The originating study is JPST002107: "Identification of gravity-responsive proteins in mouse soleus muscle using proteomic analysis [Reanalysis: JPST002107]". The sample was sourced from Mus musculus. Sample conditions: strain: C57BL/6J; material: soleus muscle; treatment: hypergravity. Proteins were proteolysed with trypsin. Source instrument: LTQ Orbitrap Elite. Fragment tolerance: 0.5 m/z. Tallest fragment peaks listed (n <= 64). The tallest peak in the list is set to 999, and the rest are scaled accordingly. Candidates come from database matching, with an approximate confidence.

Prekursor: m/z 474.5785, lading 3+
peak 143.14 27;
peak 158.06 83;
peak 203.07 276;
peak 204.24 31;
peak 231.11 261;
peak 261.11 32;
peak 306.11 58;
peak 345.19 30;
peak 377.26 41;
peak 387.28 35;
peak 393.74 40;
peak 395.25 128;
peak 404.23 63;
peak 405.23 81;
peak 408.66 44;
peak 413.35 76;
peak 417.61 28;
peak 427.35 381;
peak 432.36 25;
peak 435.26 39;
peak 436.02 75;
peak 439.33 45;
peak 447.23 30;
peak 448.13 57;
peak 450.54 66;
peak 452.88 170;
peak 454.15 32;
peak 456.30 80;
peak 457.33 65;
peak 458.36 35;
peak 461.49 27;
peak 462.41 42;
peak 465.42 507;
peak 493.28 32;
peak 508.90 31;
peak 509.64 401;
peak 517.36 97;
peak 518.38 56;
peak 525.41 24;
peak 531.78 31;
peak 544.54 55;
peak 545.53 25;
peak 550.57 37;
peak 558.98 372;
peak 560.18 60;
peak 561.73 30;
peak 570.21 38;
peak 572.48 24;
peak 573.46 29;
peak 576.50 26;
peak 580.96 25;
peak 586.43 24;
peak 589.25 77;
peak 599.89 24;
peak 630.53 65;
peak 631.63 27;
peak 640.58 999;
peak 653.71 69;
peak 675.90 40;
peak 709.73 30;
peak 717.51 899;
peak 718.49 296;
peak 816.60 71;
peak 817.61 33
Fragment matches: 143.14: b2 | 158.06: y1-17 | 203.07: b4^2 | 306.11: b3 | 395.25: y6^2 | 405.23: b4 | 427.35: y10^3 | 452.88: y7^2 | 462.41: y3 | 509.64: y8^2 | 558.98: y9^2 | 640.58: y10^2
Likeliest peptide: AAYVLDTPEMRR
Assignment confidence: very strong
Mods: none; Precursor mass error: +0.3 ppm; Backbone bonds with an ion: 6 of 11; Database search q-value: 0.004; Observed mass: 1420.714 Da